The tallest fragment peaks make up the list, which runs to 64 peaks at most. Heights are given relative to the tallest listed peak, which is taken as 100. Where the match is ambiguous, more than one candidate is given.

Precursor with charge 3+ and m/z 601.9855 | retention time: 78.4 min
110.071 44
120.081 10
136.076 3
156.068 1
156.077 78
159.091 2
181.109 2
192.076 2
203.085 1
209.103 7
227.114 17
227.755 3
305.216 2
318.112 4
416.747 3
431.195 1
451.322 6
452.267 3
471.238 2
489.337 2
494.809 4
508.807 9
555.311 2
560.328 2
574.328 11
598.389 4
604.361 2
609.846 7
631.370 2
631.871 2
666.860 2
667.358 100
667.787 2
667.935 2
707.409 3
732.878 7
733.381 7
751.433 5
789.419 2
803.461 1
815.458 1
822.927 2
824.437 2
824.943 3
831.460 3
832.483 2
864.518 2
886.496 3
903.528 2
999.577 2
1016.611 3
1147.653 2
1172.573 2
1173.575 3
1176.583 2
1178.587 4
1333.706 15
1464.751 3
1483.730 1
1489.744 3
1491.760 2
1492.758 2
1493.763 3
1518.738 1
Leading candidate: [+304.2071]-RLEEALMADMLAH (prob. 0.99)
Modifications: a TMTpro tag on the N-terminus
Precursor mass error: +0.2 ppm
Share of listed intensity explained: 78%
Protein: Methyl-CpG-binding domain protein 3 (MBD3, O95983)
Protein's organism: Homo sapiens
Stretches of unproven order: R1-E4
Explained peaks:
- 667.358: b(9)(2+)
- 156.077: y(1)
- 110.071: imm(H)
- 227.114: y(2)
- 1333.706: b(9)
- 574.328: b(7)(2+)
- 508.807: b(6)(2+)
- 733.381: b(10)(2+) 13C
- 732.878: b(10)(2+)
- 609.846: b(8)(2+)
- 209.103: y(2)-18
- 318.112: internal MAD
- 1464.751: b(10)
- 824.943: b(12)(2+)
- 452.267: b(5)(2+)
- 416.747: b(4)(2+)
- 886.496: b(5)-17
- 1016.611: b(6)
- 305.216: intact tag
- 999.577: b(6)-17
- 832.483: b(4)
- 789.419: b(11)(2+)
- 471.238: y(4)
- 903.528: b(5)
- 1147.653: b(7)
- 815.458: b(4)-17
- 203.085: internal MA
- 431.195: internal LMAD

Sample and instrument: Source species: Homo sapiens. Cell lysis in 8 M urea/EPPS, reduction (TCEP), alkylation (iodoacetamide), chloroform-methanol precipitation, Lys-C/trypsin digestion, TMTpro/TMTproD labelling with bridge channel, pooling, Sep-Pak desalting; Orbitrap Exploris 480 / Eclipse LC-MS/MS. Conditions of this sample: material: cells. For digestion, trypsin was used. Precursors were fragmented using HCD.